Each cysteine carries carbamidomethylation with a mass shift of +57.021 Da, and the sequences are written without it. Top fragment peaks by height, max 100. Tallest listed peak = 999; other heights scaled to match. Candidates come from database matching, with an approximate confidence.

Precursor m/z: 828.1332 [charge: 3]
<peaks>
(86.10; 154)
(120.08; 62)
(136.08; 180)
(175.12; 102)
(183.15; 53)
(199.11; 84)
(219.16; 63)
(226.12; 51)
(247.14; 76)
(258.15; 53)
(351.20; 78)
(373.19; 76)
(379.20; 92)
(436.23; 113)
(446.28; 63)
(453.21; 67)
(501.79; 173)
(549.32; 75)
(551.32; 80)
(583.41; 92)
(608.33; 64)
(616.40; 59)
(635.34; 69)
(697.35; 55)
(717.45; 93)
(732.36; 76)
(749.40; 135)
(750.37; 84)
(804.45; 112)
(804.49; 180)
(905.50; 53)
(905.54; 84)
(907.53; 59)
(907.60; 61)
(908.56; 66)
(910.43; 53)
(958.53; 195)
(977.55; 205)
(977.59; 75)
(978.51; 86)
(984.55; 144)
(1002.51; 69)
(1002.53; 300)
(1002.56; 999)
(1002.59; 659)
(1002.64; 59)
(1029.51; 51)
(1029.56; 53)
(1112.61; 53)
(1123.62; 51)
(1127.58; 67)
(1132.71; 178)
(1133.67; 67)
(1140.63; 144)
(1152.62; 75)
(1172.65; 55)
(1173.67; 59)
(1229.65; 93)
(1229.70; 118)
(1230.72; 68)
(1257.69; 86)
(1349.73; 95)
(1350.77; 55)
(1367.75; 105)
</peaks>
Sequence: QPAVGINSPLYLGGIPTSTGLSALR
Probability correct: 0.90
PTMs: none | Calculated mass: 2481.3591 Da | Matched intensity: 45% | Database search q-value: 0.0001 | Protein: Slit homolog 3 protein (SLIT3, O75094) | Taxon: Homo sapiens | Measured neutral mass: 2481.378 Da | Residues the ladder does not order: Q1-P2, A3-L10, S18-L21, S22-L24
Annotation: y1 = 175.12 | y4 = 446.28 | y8 = 804.45 | y9 = 905.50 | y10 = 1002.56 | y10 2+ = 501.79 | y12 = 1172.65 | y13 = 1229.70 | b2 = 226.12 | b10 = 977.55 | b11 = 1140.63 | b14 = 1367.75 | y10-H2O = 984.55 | y11-H2O 2+ = 549.32 | b4-NH3 = 379.20 | b5-NH3 = 436.23 | b8-H2O = 749.40 | b8-NH3 = 750.37 | b14-H2O = 1349.73 | a11 = 1112.61 | imm. L/I = 86.10 | imm. Y = 136.08

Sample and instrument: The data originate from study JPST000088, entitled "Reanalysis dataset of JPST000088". The analysed material came from Homo sapiens. The peptides result from digestion with trypsin. MS used: TripleTOF 5600.